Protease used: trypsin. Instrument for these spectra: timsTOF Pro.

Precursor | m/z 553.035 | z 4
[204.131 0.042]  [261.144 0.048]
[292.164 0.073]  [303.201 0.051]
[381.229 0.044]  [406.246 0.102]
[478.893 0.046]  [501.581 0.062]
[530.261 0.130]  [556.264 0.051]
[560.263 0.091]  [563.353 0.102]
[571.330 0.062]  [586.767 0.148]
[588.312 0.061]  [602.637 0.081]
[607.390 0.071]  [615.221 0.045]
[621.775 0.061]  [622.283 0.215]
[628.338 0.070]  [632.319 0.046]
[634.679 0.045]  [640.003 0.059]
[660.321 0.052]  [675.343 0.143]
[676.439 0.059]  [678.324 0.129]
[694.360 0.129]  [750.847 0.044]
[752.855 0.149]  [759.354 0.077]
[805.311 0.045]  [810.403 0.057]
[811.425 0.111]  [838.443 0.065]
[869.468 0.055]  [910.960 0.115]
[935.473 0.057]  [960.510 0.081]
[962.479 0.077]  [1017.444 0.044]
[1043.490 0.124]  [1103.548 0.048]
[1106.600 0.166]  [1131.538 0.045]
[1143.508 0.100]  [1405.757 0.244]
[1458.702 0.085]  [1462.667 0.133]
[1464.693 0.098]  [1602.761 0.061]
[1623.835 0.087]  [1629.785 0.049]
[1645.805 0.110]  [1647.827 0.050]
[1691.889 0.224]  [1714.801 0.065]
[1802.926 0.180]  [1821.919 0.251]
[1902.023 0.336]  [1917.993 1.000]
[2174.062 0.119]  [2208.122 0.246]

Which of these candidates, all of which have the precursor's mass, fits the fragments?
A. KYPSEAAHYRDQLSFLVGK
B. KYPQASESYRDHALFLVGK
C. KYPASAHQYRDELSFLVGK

B
Matches among the b and y ions: 8 for A, 14 for B and 8 for C.

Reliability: highly likely, 90%
Peak identities:
1917.993,y17
1405.757,y12
1802.926,y16-18
675.343,b6
1462.667,b12
694.360,y18^3+
910.960,y16^2+
811.425,y14^2+
563.353,y5
292.164,b2
588.312,b5
640.003,y17^3+
676.439,y6
303.201,y3
1629.785,b14-17
204.131,y2